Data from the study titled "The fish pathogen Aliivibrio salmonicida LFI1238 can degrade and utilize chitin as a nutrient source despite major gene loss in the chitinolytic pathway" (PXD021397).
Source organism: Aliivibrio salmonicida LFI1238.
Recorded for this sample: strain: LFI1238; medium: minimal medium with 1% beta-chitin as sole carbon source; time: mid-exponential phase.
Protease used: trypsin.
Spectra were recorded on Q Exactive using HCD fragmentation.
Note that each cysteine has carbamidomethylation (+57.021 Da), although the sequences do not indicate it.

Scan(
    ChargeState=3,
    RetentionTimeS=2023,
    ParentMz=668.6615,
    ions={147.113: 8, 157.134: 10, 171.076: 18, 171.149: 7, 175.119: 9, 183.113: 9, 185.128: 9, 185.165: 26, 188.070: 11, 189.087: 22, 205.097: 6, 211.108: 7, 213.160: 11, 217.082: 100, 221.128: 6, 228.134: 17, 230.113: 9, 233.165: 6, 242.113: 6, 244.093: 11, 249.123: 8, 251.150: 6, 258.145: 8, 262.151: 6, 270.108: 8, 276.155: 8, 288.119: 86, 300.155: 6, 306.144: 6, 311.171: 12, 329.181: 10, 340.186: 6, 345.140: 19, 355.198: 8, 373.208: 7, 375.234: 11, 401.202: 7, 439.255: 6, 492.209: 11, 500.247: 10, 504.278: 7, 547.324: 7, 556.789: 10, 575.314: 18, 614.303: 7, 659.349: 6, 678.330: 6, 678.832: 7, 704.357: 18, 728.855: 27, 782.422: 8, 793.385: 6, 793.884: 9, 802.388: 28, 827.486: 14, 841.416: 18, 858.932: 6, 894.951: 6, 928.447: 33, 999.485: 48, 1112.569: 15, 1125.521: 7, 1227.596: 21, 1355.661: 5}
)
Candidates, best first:
- TDALFTQDIASHEAELSR (almost certain)
Modifications: none | Theoretical neutral mass: 2002.9596 Da | Precursor mass error: +1.5 ppm | Source protein: Polysaccharide biosynthesis protein (VSAL_I0172, B6EPC9) | Position in protein: 11-28 | Protein's organism: Aliivibrio salmonicida | Order not shown by the fragments: T1-D2
Labelled peaks:
int. AL-CO 157.13
y1 175.12
int. AL 185.13
a2 189.09
b2 217.08
int. FT-CO 221.13
int. TQ 230.11
int. QD 244.09
int. FT 249.12
y2 262.15
b3-H2O 270.11
b3 288.12
int. DAL 300.16
int. TQD 345.14
a4 373.21
y3 375.23
b4 401.20
int. FTQD 492.21
y9²⁺ 500.25
y4 504.28
y10²⁺ 556.79
y5 575.31
y11²⁺ 614.30
y12²⁺ 678.33
y12²⁺ iso1 678.83
y6 704.36
y13²⁺ 728.86
y14-H2O²⁺ 793.39
y14-H2O²⁺ iso1 793.88
y14²⁺ 802.39
y7 841.42
y15²⁺ 858.93
y8 928.45
y9 999.49
y10 1112.57
y11 1227.60
y12 1355.66